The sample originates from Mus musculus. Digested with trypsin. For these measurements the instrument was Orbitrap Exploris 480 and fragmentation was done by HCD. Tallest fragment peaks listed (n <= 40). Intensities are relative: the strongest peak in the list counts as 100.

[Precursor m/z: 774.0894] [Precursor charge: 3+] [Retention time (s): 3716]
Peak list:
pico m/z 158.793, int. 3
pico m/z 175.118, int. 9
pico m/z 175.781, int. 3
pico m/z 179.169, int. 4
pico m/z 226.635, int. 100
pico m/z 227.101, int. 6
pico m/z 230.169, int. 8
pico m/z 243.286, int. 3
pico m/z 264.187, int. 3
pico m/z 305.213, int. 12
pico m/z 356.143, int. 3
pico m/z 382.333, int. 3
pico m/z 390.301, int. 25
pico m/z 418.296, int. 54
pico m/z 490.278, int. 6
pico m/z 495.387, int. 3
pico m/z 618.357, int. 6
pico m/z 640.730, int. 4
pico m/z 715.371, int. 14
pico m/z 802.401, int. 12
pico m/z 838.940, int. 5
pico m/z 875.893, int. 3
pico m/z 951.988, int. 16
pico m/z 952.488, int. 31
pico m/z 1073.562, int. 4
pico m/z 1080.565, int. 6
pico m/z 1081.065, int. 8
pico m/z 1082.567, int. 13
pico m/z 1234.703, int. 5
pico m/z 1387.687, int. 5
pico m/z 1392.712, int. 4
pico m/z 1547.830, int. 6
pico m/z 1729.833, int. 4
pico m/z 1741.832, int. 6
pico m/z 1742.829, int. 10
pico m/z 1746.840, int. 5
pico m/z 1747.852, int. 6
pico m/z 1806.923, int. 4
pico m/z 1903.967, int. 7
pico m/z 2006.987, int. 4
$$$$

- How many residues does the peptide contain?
  A total of 15 residues.

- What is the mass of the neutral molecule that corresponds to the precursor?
  Computed: 2319.246 Da. Method: (m/z − 1.00728) × 3.

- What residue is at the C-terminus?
  Arginine, R.

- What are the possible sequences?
  #1 [TMTpro]-IPEEPTDK[TMTpro]SPETVNR | confident

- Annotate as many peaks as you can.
  175.118 y1 | 305.213 whole tag | 356.143 int(PEE) | 390.301 a1 | 418.296 b1 | 715.371 y6 | 802.401 y7 | 838.940 y12^2+ | 951.988 y14^2+ | 952.488 y14^2+ isotope | 1234.703 y8 | 1547.830 y11